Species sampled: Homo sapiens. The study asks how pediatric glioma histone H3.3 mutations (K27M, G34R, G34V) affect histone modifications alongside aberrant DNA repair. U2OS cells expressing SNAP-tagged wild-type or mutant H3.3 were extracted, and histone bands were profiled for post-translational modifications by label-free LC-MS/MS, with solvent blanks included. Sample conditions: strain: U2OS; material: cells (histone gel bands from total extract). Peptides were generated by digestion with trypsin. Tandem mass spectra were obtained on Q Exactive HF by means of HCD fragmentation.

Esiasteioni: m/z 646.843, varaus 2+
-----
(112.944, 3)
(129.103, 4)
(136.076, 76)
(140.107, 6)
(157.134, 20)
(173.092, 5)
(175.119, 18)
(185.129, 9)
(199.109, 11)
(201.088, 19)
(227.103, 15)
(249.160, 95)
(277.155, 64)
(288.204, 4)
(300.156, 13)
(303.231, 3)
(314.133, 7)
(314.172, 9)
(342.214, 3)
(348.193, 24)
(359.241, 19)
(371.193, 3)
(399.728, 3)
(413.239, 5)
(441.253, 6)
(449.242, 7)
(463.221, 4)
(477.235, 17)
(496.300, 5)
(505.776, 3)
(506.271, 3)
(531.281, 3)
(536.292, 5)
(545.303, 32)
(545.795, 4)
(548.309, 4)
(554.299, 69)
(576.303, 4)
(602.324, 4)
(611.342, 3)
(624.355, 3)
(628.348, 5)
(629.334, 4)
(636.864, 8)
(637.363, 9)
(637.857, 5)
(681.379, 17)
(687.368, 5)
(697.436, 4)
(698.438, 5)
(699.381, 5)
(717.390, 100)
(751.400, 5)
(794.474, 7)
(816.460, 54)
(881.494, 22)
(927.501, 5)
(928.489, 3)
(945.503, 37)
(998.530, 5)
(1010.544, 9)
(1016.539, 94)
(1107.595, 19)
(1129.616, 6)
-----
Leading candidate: YLAEVATGEK[Propionyl]R
Reliability: 90%
Modifications: propionylation on K10; Elemental formula: C57H93N15O19; Calculated mass: 1291.6772 Da; Bonds covered: 8 of 10; From protein: 14-3-3 protein gamma (YWHAG, P61981); Location: 133-143; Precursor neutral mass: 1291.671 Da; Order not shown by the fragments: A6-T7, G8-E9
Marked peaks: 136.08 is Y immonium | 157.13 is int. LA-28 | 173.09 is int. AT | 175.12 is y1 | 185.13 is int. LA | 201.09 is int. AE | 249.16 is a2 | 277.16 is b2 | 300.16 is int. AEV | 314.17 is int. EK[Propionyl] | 342.21 is y2-17 | 348.19 is b3 | 359.24 is y2 | 371.19 is int. GEK[Propionyl] | 399.73 is y7-18(2+) | 413.24 is int. LAEV | 449.24 is a4 | 477.24 is b4 | 545.30 is y4 | 548.31 is a5 | 576.30 is b5 | 628.35 is y5-18 | 629.33 is b6-18 | 699.38 is y6-18 | 717.39 is y6 | 816.46 is y7 | 945.50 is y8 | 998.53 is y9-18 | 1016.54 is y9 | 1129.62 is y10